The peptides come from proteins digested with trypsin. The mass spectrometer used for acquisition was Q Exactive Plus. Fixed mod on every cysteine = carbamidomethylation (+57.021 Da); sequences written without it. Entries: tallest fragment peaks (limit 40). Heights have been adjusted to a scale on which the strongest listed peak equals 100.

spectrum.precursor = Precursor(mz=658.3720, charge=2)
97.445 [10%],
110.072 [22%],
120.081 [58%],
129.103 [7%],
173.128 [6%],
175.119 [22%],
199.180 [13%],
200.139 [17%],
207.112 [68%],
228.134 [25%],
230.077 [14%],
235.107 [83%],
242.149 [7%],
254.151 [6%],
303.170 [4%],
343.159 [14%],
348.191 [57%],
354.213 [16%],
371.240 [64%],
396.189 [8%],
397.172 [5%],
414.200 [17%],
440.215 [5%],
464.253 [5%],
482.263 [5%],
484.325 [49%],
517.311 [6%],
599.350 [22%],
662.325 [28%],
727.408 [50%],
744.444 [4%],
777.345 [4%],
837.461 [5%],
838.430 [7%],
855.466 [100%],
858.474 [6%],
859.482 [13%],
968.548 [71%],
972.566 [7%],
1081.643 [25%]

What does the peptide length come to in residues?
Length: 11 residues.

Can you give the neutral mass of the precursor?
Neutral mass = 2 × (m/z − 1.00728) = 1314.729 Da.

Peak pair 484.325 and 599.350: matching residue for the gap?
Here the gap is 115.025, a match for aspartate (D) with its residue mass of 115.027.

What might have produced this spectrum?
1. SFIIQQDIPVR, 0.99

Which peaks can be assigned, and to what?
120.081 → imm(F)
175.119 → y1
207.112 → a2
235.107 → b2
242.149 → IQ internal
348.191 → b3
354.213 → y3-NH3
371.240 → y3
484.325 → y4
599.350 → y5
727.408 → y6
837.461 → y7-H2O
855.466 → y7
968.548 → y8
1081.643 → y9

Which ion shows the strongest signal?
You are looking at y7 at m/z 855.466, which corresponds to the last 7 residues (QQDIPVR), charge 1+.

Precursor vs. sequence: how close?
The m/z calculates to 658.3721, so the error is -0.1 ppm.

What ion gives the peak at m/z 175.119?
The peak at m/z 175.119 is assigned to y1, which represents the last residue (R), charge 1+.